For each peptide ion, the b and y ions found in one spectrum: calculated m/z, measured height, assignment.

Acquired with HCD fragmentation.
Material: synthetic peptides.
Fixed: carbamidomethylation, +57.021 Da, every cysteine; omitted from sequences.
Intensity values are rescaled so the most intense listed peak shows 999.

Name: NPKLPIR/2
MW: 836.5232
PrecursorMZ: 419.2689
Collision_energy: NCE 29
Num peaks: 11
175.119 160 y1+
212.103 50 b2+
288.203 20 y2+
313.721 150 y5++
340.198 40 b3+
362.247 999 y6++
385.256 719 y3+
453.282 60 b4+
498.340 799 y4+
626.435 350 y5+
723.488 140 y6+

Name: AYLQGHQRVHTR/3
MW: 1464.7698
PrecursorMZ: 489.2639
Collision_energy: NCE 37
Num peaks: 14
175.119 170 y1+
207.116 649 y3++
235.108 230 b2+
276.167 40 y2+
334.701 10 y5++
348.192 20 b3+
398.730 60 y6++
413.226 60 y3+
467.260 80 y7++
495.771 470 y8++
512.294 60 y4+
559.800 679 y9++
616.342 999 y10++
697.874 150 y11++

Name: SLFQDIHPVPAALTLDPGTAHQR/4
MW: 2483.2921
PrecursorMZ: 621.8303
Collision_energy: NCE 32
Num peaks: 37
175.119 80 y1+
201.123 320 b2+
220.622 20 y3++
256.137 20 y7+++
303.178 60 y2+
306.664 20 y5++
335.175 30 y6++
348.192 30 b3+
383.701 979 y7++
440.236 90 y3+
441.215 130 y8++
476.250 30 b4+
483.260 50 y14+++
497.757 40 y9++
511.274 80 y4+
548.281 70 y10++
591.277 30 b5+
603.319 10 b11++
604.823 30 y11++
612.321 80 y5+
638.838 20 b12++
640.341 30 y12++
669.343 150 y6+
675.860 20 y13++
695.380 10 b13++
704.361 20 b6+
724.386 120 y14++
762.066 30 y21+++
766.395 999 y7+
822.447 40 y16++
841.420 50 b7+
881.422 220 y8+
994.506 80 y9+
1037.542 40 b9+
1095.554 80 y10+
1208.638 10 y11+
1276.668 20 b12+

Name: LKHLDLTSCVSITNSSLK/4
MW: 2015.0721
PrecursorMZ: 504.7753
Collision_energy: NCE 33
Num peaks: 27
147.113 160 y1+
242.186 60 b2+
260.197 120 y2+
304.182 60 b5++
347.229 110 y3+
360.724 20 b6++
379.245 20 b3+
381.721 10 y7++
411.248 140 b7++
418.889 50 b11+++
434.261 170 y4+
454.764 180 b8++
490.266 40 b13+++
492.329 40 b4+
528.280 10 b14+++
534.779 240 b9++
548.304 280 y5+
584.313 60 b10++
607.356 120 b5+
627.829 80 b11++
649.352 999 y6+
720.440 80 b6+
762.436 350 y7+
821.488 80 b7+
849.468 440 y8+
908.520 70 b8+
1068.551 60 b9+

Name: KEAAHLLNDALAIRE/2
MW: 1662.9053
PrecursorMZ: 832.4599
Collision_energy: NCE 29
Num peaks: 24
258.145 77 b2+
304.162 154 y2+
329.182 154 b3+
400.219 307 b4+
417.246 77 y3+
488.283 230 y4+
537.278 538 b5+
601.367 77 y5+
624.341 77 b12++
632.854 461 y11++
650.362 538 b6+
668.373 154 y12++
672.404 692 y6+
703.891 384 y13++
758.933 154 b14++
763.446 230 b7+
768.412 384 y14++
787.431 154 y7+
901.474 615 y8+
992.516 230 b9+
1014.558 999 y9+
1127.642 768 y10+
1264.701 384 y11+
1335.738 77 y12+